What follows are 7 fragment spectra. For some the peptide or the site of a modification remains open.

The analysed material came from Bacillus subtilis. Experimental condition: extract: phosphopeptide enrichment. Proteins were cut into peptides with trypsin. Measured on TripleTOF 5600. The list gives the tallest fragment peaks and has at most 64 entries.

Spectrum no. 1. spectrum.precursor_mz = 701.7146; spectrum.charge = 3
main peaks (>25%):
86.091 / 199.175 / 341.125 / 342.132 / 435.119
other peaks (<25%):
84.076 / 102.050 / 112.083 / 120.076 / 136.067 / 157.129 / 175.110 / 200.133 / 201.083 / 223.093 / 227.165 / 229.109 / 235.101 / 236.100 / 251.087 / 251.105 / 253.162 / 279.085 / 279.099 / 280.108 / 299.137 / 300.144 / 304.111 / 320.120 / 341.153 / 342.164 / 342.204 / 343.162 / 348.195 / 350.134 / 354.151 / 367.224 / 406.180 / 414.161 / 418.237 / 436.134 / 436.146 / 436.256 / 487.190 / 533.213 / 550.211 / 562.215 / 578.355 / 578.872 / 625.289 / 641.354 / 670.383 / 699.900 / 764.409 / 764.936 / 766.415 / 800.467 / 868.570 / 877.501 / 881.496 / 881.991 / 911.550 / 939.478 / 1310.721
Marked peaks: y4 at 418.237 | y11^2+ at 578.355 | y14^2+ +AGD at 699.900 | y15^2+ +E at 764.409 | b3 +LLD at 342.204 | y9-NH3 at 911.550 | y13-NH3 at 1310.721
Sequence: LLDYAEAGDNIGALLRGVSR
Assignment confidence: 90%
Monoisotopic mass: 2102.1120 Da
Matched intensity: 9%
Order not fixed by the main ion series: L1-D3, Y4-A5, A7-D9, N10-R16, G17-R20

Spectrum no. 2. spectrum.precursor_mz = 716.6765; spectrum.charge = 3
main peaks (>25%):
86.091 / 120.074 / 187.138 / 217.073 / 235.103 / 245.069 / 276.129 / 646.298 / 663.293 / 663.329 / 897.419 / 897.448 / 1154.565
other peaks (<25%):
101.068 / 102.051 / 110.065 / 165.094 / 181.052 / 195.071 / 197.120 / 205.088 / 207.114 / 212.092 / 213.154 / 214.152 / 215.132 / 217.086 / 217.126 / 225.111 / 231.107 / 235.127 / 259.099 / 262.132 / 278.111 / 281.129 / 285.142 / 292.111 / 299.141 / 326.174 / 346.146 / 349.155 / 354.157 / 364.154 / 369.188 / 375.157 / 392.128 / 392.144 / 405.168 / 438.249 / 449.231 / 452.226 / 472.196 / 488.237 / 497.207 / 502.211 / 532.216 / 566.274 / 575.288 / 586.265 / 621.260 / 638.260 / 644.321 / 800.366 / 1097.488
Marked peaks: y3 +YNR at 452.226 | y4 +N at 566.274 | y5 +P at 663.329 | y6 +H at 800.366 | y7 +P at 897.419 | b3 +DEF at 392.144 | y5-NH3 at 646.298 | a2 at 217.086 | a3 at 364.154
Sequence: DEFQITIFGAEPHPNYNR
Assignment confidence: 90%
Monoisotopic mass: 2147.0072 Da
Matched intensity: 21%
Order not fixed by the main ion series: D1-F3, Q4-E11, Y16-R18

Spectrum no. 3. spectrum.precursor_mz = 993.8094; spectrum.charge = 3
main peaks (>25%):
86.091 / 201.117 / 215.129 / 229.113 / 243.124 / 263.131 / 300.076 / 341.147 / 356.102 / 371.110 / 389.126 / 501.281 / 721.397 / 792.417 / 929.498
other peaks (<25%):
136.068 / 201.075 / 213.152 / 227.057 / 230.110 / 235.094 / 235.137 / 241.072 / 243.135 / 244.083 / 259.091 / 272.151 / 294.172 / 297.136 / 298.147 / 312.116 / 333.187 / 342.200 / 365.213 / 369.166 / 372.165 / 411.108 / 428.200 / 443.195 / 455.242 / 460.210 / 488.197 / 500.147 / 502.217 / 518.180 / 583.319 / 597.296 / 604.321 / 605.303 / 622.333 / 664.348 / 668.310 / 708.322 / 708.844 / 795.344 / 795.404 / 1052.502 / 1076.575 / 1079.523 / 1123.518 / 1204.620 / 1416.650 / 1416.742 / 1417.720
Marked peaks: y3 +AFK at 365.213 | y6 +VQE at 721.397 | y7 +A at 792.417 | y8 +H at 929.498 | y10 +QF at 1204.620 | y12^2+ +PD at 708.844 | b2 +DI at 229.113 | b3 +L at 342.200 | y5-H2O at 604.321 | y5-NH3 at 605.303 | b13-H2O at 1416.650
Sequence: DILEEDDSAIVYAEPDQFHAVQEAFK
Assignment confidence: 90%
Monoisotopic mass: 2978.3822 Da
Matched intensity: 21%
Order not fixed by the main ion series: D1-I2, E4-E14, P15-D16, Q17-F18, V21-E23, A24-K26

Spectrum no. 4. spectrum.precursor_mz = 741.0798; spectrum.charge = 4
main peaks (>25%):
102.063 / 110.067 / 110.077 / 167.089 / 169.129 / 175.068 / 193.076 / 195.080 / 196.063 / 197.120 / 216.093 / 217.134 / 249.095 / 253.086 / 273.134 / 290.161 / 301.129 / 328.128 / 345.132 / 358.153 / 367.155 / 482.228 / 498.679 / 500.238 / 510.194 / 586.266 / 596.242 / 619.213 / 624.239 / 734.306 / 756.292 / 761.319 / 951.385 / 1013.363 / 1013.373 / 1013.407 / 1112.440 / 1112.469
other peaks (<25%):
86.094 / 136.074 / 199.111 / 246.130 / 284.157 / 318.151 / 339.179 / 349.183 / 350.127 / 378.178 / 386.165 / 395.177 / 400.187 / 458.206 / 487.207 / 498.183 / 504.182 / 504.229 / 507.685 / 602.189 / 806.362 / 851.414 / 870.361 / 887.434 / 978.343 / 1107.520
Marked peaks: y5 at 500.238 | b5 at 510.194 | b6 +N at 624.239 | b9 +HHD at 1013.373 | b10 +V at 1112.440 | y2-H2O at 175.068 | y5-H2O at 482.228 | b9-H2O^2+ at 498.183 | b9-NH3^2+ at 498.679 | b11-H2O^2+ at 596.242 | internal PVS at 284.157 | immonium L/I at 86.094 | immonium Y at 136.074
Sequence: GAEHDNHHDVPVSTDPFSQEVYHGISS
Assignment confidence: 60%
Close rivals: something unlisted (prob. 40%)

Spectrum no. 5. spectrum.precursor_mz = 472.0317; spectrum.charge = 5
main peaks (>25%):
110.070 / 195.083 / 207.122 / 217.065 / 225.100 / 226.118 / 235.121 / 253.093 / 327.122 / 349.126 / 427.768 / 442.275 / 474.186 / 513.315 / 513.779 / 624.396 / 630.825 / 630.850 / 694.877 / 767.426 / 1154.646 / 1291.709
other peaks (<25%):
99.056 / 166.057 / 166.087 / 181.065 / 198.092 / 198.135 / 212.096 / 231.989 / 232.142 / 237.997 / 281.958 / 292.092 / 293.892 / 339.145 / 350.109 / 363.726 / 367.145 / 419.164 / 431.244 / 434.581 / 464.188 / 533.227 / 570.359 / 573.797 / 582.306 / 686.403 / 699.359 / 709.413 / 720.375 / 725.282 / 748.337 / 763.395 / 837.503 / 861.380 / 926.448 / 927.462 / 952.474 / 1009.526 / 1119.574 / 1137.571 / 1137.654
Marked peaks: y8^2+ at 427.768 | y12 at 1154.646 | y13 +H at 1291.709 | y13^3+ at 431.244 | y14^2+ +P at 694.877 | y15^2+ +H at 763.395 | b10^2+ at 533.227 | y8-NH3 at 837.503 | b3-H2O at 226.118 | internal PNDH at 464.188 | immonium H at 110.070
Sequence: GSVM(ox)NPNDHPHGGGEGRAPIGRK
Assignment confidence: 60%
Close rivals: something unlisted (prob. 40%)

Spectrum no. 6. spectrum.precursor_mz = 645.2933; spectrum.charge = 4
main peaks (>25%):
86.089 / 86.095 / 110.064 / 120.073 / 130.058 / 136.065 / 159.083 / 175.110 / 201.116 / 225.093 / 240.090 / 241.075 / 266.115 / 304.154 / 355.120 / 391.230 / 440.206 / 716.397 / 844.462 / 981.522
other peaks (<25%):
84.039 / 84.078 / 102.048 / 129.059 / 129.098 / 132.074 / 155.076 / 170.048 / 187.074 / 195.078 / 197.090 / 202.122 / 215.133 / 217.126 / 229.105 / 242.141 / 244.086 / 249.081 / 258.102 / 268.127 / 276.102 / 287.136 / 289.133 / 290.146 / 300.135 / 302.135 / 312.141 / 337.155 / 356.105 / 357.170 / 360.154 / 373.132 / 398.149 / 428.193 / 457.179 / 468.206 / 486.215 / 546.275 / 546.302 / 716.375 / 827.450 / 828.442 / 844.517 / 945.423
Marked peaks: y6 at 716.397 | y7 +Q at 844.462 | y8 +H at 981.522 | b3 +EQD at 373.132 | b4 +I at 486.215 | y2-NH3 at 287.136 | b3-H2O at 355.120 | b3-NH3 at 356.105 | b4-H2O at 468.206 | immonium L/I at 86.095
Sequence: EQDIMDVWFDSGSSHQAVLEER
Assignment confidence: 60%
Close rivals: something unlisted (prob. 40%)

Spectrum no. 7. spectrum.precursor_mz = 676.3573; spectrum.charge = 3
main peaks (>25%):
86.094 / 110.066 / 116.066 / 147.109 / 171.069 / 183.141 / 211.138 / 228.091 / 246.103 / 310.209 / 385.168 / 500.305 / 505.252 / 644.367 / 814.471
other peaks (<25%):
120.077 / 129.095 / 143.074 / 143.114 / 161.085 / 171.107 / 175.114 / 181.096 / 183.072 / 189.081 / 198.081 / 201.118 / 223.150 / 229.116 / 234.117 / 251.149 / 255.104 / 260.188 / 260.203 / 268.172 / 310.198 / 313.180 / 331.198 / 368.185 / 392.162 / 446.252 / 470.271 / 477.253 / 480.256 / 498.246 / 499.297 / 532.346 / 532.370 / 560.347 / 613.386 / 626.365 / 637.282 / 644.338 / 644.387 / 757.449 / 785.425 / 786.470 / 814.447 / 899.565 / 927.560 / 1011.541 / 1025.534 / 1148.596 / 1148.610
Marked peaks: y6 at 644.367 | y7 +I at 757.449 | y8 +G at 814.471 | y9^2+ +T(ph) at 498.246 | y12-H3PO4 at 1148.610
Sequence: STGLPLVLHGGT(ph)GIPTADIK
Assignment confidence: 65%
Close rivals: S(ph)TGLPLVLHGGTGIPTADIK (prob. 15%); ST(ph)GLPLVLHGGTGIPTADIK (prob. 5%)